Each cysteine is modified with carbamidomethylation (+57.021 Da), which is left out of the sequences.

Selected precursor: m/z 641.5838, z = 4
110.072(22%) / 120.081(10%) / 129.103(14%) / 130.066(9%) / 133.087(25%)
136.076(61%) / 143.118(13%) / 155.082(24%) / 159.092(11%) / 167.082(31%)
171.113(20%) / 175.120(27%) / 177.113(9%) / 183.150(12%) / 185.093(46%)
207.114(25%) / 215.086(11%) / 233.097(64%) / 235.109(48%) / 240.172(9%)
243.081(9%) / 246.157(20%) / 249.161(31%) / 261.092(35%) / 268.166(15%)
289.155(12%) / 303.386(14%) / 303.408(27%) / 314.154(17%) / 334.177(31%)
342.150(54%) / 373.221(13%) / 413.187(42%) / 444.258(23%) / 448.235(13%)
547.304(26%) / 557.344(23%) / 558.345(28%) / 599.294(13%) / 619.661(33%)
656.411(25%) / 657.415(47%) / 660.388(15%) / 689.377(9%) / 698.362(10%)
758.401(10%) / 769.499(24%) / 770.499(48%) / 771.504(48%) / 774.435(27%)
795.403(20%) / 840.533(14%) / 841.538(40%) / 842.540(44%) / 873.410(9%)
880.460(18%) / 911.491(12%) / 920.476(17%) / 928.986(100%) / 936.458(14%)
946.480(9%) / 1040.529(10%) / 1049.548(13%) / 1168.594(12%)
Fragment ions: 175.120: y_1 +R, 448.235: y_3 +LC, 547.304: y_4 +V, 660.388: y_5 +I, 774.435: y_6 +N, 911.491: y_7 +H, 1040.529: y_8 +E, 795.403: y_13(2+), 880.460: y_15(2+) +GI, 928.986: y_16(2+) +P, 619.661: y_16(3+), 261.092: b_2 +EM, 1168.594: b_11, 698.362: b_13(2+) +NL, 920.476: y_16-17(2+), 243.081: b_2-18, 342.150: b_3-18, 413.187: b_4-18, 233.097: a_2, 143.118: int(VA-28), 155.082: int(PG), 171.113: int(VA), 207.114: int(AY-28), 235.109: int(AY), 268.166: int(IPG), 334.177: int(VAY), 110.072: immonium H, 136.076: immonium Y
Top candidate: EMVAYIPGIGHNLQEHNIVLCR (high, 99%)
PTMs: only the fixed ones; Chemical formula: C112H179N33O32S2; Explained intensity: 51%; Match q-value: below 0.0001; From protein: Small ribosomal subunit protein uS12m (tko, P10735); Taxon: Drosophila melanogaster; Measured neutral mass: 2562.306 Da; Stretches of unproven order: E1-M2, V3-I6, G8-I9, G10-H11, N12-L13, L20-C21

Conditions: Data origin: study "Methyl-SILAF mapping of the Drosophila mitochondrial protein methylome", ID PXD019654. The sample comes from Drosophila melanogaster. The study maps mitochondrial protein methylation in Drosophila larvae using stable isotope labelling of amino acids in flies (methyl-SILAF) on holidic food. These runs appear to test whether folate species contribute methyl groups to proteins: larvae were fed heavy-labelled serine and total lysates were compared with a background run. Protease: trypsin. Acquired with HCD fragmentation.